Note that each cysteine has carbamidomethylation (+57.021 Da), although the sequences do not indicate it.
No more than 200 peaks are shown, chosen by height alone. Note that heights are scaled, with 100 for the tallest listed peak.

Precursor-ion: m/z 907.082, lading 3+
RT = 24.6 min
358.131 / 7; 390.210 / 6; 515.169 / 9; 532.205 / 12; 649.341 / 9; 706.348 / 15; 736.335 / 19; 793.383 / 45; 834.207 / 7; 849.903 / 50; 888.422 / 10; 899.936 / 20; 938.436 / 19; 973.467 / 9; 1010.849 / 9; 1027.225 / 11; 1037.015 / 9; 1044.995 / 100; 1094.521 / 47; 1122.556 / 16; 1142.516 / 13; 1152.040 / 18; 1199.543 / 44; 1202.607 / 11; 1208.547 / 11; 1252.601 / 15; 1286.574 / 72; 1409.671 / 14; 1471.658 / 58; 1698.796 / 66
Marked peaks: 390.210: y3, 649.341: y5, 938.436: y8, 1142.516: y10, 1199.543: y11, 1286.574: y12, 1471.658: y14, 736.335: y14^2+, 1698.796: y17, 849.903: y17^2+, 1044.995: y21^2+, 1094.521: y22^2+, 1152.040: y23^2+, 532.205: b5, 515.169: b5-NH3
Shortlist:
- SSNQDVGSFVGGINASGGFSSDMKQSR, 90%
Mods: none; Intensity explained: 72%; Bonds covered: 11 of 26; Stretches of unproven order: S1-Q4, G7-V10, G11-I13, N14-A15, G18-F19, S20-D22, M23-K24, Q25-R27

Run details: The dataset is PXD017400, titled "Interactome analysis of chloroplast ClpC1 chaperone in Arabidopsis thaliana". The sample was taken from Arabidopsis thaliana. Recorded for this sample: material: rosette leaf, StrepTactin affinity eluate. The proteins had been digested by trypsin. Acquired on Q Exactive.